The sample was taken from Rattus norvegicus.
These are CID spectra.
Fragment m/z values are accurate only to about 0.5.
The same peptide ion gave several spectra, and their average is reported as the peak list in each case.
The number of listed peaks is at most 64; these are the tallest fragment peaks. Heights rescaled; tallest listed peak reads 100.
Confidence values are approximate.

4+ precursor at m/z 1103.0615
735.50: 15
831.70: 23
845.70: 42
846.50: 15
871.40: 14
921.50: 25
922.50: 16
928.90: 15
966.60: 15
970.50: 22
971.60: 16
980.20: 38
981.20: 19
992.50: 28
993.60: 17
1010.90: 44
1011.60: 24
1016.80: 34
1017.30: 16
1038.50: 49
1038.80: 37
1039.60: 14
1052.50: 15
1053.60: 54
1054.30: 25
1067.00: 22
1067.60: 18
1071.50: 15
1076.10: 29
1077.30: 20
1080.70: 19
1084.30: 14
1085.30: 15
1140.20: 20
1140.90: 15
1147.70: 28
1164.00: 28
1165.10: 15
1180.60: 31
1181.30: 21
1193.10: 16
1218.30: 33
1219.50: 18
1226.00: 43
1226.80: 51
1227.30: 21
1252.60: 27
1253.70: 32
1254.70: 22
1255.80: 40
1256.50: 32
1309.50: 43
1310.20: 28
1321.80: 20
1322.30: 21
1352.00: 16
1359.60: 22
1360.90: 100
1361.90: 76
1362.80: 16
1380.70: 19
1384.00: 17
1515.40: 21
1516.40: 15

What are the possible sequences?
FLSHC(cam)LLVTLAC(cam)HHPGDFTPAMHASLDKFLASVSTVLTSK
Estimated confidence: 0.99

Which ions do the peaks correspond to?
y_7 at 735.50, y_9 at 921.50, y_10 at 992.50, y_12 at 1252.60, y_13 at 1380.70, y_26^2+ at 1360.90, y_30^3+ at 1076.10, y_33^3+ at 1180.60, y_34^3+ at 1218.30, b_7 at 871.40, b_8 at 970.50, b_9 at 1071.50, b_14^2+ at 845.70, b_17^2+ at 980.20, b_22^2+ at 1253.70, b_23^2+ at 1322.30, b_27^2+ at 1515.40, y_20^2+ or b_18^2+ at 1053.60, y_23^2+ or b_33^3+ at 1226.00, b_11 or y_35^3+ at 1255.80, y_9 isotope at 922.50, b_8 isotope at 971.60, y_10 isotope at 993.60

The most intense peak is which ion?
Peak m/z 1360.90 -> y_26^2+: the last 26 residues (PGDFTPAMHASLDKFLASVSTVLTSK), charge 2+.

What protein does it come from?
Hemoglobin subunit alpha-1/2 (Hba1, P01946), residues 101 to 140.